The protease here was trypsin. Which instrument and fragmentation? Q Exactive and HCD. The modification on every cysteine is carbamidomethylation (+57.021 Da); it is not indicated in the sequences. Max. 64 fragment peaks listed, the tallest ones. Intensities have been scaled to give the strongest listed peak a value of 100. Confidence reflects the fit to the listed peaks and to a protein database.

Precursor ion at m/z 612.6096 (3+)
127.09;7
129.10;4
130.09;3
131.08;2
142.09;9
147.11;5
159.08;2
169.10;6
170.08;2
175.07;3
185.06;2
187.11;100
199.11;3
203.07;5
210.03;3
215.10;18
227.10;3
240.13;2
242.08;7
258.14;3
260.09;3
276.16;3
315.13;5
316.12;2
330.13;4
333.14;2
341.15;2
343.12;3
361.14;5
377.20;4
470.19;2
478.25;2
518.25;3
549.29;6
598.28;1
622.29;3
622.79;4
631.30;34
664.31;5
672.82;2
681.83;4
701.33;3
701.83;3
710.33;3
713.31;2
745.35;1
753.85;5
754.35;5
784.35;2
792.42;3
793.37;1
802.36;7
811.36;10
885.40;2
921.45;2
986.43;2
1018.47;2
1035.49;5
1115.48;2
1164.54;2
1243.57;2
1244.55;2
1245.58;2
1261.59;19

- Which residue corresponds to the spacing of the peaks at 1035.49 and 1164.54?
  For a gap of 129.05, the match is glutamate (E), with residue mass 129.04.

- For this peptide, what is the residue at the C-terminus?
  K (lysine).

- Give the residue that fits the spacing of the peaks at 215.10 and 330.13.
  For a gap of 115.03, the match is aspartate (D), with residue mass 115.03.

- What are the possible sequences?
  DVDSGTPENEKDATTEK (high)

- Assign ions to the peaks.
  129.10 is y1-H2O; 130.09 is y1-NH3; 131.08 is GT-CO internal; 147.11 is y1; 159.08 is GT internal; 175.07 is DS-CO internal; 185.06 is DS-H2O internal; 187.11 is a2; 199.11 is TP internal; 203.07 is DS internal; 215.10 is b2; 227.10 is PE internal; 242.08 is DSG-H2O internal; 258.14 is y2-H2O; 260.09 is DSG internal; 276.16 is y2; 330.13 is b3; 341.15 is PEN internal; 361.14 is DSGT internal; 377.20 is y3; 470.19 is PENE internal; 478.25 is y4; 518.25 is y9 2+; 549.29 is y5; 622.29 is y11-H2O 2+; 622.79 is y11-NH3 2+; 631.30 is y11 2+; 664.31 is y6; 672.82 is y12-H2O 2+; 681.83 is y12 2+; 701.33 is y13-H2O 2+; 701.83 is y13-NH3 2+; 710.33 is y13 2+; 713.31 is PENEKD internal; 753.85 is y14 2+; 754.35 is y14 2+ isotope; 792.42 is y7; 802.36 is y15-H2O 2+; 811.36 is y15 2+; 921.45 is y8; 1018.47 is y9-NH3; 1035.49 is y9; 1164.54 is y10; 1243.57 is y11-H2O; 1261.59 is y11